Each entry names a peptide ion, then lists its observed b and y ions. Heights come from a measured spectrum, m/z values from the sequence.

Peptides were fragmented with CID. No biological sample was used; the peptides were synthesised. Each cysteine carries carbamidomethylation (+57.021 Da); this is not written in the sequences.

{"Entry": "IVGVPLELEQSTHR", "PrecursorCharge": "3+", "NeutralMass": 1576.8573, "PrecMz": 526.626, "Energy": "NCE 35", "mz_values": [213.1598, 369.2496, 605.3148, 683.3597, 732.8939], "intensity_values": [6, 2, 8, 100, 7], "annotation": ["b2", "b4", "y10++", "y12++", "y13++"]}

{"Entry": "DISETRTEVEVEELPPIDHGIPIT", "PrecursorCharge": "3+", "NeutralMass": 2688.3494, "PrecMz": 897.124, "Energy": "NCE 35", "mz_values": [330.2024, 530.2953, 694.8306, 759.3519, 815.8940, 864.4203, 1031.5004, 1059.5834, 1180.5845, 1259.6113, 1630.7806], "intensity_values": [8, 4, 2, 12, 23, 1, 1, 19, 100, 1, 2], "annotation": ["y3", "y10++", "b12++", "b13++", "b14++", "b15++", "b9", "y10", "b21++", "b11", "b14"]}

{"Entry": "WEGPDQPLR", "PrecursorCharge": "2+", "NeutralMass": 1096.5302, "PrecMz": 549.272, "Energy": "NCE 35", "mz_values": [175.1190, 288.2030, 316.1292, 373.1506, 385.2558, 391.7114, 456.2327, 513.3143, 585.2303, 628.3413, 713.2889, 725.3940, 782.4155, 911.4581, 923.4258], "intensity_values": [3, 9, 36, 6, 44, 10, 1, 18, 12, 1, 3, 11, 100, 5, 2], "annotation": ["y1", "y2", "b2", "b3", "y3", "y7++", "y8++", "y4", "b5", "y5", "b6", "y6", "y7", "y8", "b8"]}

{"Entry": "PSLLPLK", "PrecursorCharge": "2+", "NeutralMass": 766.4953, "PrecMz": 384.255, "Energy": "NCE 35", "mz_values": [147.1128, 185.0921, 235.6705, 260.1969, 292.2125, 298.1761, 335.7285, 357.2496, 411.2602, 470.3337, 508.3130, 583.4178, 621.3970, 670.4498], "intensity_values": [23, 34, 1, 4, 1, 25, 1, 47, 22, 37, 17, 93, 47, 100], "annotation": ["y1", "b2", "y4++", "y2", "y5++", "b3", "y6++", "y3", "b4", "y4", "b5", "y5", "b6", "y6"]}

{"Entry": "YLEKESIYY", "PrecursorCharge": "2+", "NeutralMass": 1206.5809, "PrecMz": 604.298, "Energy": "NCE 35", "mz_values": [182.0812, 277.1547, 345.1445, 406.1973, 458.2286, 513.7607, 522.7661, 534.2922, 545.2606, 663.3348, 674.3032, 750.3668, 802.3981, 863.4509, 931.4407, 1026.5143, 1044.5248], "intensity_values": [15, 22, 62, 7, 5, 25, 2, 4, 2, 5, 3, 10, 14, 86, 64, 100, 3], "annotation": ["y1", "b2", "y2", "b3", "y3", "b8++", "y8++", "b4", "y4", "b5", "y5", "b6", "y6", "b7", "y7", "b8", "y8"]}

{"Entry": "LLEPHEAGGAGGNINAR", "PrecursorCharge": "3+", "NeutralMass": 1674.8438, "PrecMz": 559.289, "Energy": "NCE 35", "mz_values": [175.1190, 227.1754, 246.1561, 294.1666, 322.6774, 351.1881, 356.2180, 360.1990, 386.7067, 395.7083, 415.2174, 424.2191, 443.7281, 453.2708, 473.2831, 479.2467, 488.2484, 516.7591, 543.7679, 545.2698, 587.3260, 590.3297, 602.2913, 612.2974, 644.3475, 658.8333, 660.8238, 701.3689, 719.3723, 725.3451, 751.3734, 772.4060, 781.8871, 790.4094, 829.4275, 847.4308, 886.4490, 904.4523, 957.4861, 975.4894, 1032.5109, 1089.5323, 1203.5753], "intensity_values": [2, 24, 5, 3, 3, 14, 8, 38, 6, 3, 4, 3, 5, 5, 25, 4, 11, 27, 2, 13, 17, 2, 14, 33, 27, 14, 50, 46, 3, 100, 4, 4, 26, 5, 3, 5, 4, 7, 2, 16, 4, 2, 1], "annotation": ["y1", "b2", "y2", "y5++", "y6++", "y7++", "b3", "y3", "y8++", "b7++", "y9++", "b8++", "y10++", "b4", "y4", "y11++", "b10++", "b11++", "y12++", "b12++", "y5", "b5", "b13++", "y13++", "y6", "b14++", "y14++", "y7", "b6", "y15++", "b16++", "y8", "y16++", "b7", "y9", "b8", "y10", "b9", "y11", "b10", "b11", "b12", "b13"]}

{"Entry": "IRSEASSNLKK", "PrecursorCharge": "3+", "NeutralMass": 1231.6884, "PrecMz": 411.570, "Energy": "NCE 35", "mz_values": [147.1128, 243.6372, 251.6710, 270.1924, 275.2078, 279.1557, 295.1870, 322.6718, 338.7030, 357.2245, 366.1878, 374.2216, 388.2918, 482.2589, 486.2671, 502.3347, 557.3042, 589.3668, 644.3362, 676.3988, 731.3682, 845.4112, 958.4952], "intensity_values": [10, 5, 7, 7, 5, 13, 36, 38, 31, 23, 11, 100, 18, 8, 46, 33, 54, 31, 18, 25, 5, 7, 10], "annotation": ["y1", "b4++", "y4++", "b2", "y2", "b5++", "y5++", "b6++", "y6++", "b3", "b7++", "y7++", "y3", "y9++", "b4", "y4", "b5", "y5", "b6", "y6", "b7", "b8", "b9"]}

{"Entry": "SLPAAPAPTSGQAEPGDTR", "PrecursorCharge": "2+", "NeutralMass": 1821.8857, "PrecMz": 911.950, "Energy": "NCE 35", "mz_values": [276.1666, 440.2504, 545.2678, 608.3402, 674.3104, 692.3286, 727.8472, 745.3475, 811.8921, 893.4727, 930.4276, 1078.5527, 1149.5898, 1215.5601, 1278.6324, 1286.5972, 1383.6499, 1454.6870, 1547.7336], "intensity_values": [2, 9, 17, 5, 3, 16, 9, 3, 100, 7, 2, 4, 2, 15, 17, 2, 48, 4, 3], "annotation": ["y2", "b5", "y5", "b7", "y6", "y14++", "y15++", "y7", "y17++", "b10", "y9", "b12", "b13", "y12", "b14", "y13", "y14", "y15", "b17"]}